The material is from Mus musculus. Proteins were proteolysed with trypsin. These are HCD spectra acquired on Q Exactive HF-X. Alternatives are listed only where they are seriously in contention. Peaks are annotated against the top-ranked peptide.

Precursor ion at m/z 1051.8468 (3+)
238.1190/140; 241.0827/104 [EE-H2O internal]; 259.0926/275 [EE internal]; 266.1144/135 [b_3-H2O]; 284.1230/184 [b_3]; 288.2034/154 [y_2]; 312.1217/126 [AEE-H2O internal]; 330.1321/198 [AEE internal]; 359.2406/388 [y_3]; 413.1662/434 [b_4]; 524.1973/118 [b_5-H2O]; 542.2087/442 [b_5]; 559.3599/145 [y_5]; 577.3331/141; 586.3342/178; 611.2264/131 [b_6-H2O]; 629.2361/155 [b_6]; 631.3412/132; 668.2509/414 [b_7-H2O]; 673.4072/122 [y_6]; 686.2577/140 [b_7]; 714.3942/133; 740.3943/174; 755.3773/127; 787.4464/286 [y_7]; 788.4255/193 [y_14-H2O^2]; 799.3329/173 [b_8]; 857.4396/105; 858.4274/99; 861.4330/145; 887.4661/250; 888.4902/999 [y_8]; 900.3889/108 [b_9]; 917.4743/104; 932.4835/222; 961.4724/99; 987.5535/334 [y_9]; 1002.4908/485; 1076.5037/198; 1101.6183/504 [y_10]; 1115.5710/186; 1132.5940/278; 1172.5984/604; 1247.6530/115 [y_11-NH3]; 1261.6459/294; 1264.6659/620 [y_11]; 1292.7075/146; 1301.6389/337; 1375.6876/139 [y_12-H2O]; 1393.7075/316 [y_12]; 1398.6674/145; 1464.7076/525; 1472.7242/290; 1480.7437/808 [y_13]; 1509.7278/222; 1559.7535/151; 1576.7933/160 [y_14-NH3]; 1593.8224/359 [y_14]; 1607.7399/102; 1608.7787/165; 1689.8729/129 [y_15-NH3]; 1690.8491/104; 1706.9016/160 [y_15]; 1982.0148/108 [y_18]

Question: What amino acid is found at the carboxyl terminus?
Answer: R, arginine.

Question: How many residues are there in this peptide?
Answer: 30 residues in total.

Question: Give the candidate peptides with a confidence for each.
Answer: (pyro)-QTAEESGITNSASSTLLSEYNVTNNSIALR
Estimated confidence: 99%

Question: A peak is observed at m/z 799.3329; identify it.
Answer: The signal at m/z 799.3329 is annotated b_8: the first 8 residues (QTAEESGI), charge 1+.

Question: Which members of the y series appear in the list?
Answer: y2, y3, y5, y6, y7, y8, y9, y10, y11, y12, y13, y14, y15 and y18.

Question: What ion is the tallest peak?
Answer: m/z 888.4902 is assigned as y_8, that is, the last 8 residues (TNNSIALR), charge 1+.

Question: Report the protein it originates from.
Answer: Cell division cycle 5-like protein (Cdc5l, Q6A068), residues 322 to 351; it is shared, with other genes numbering 5.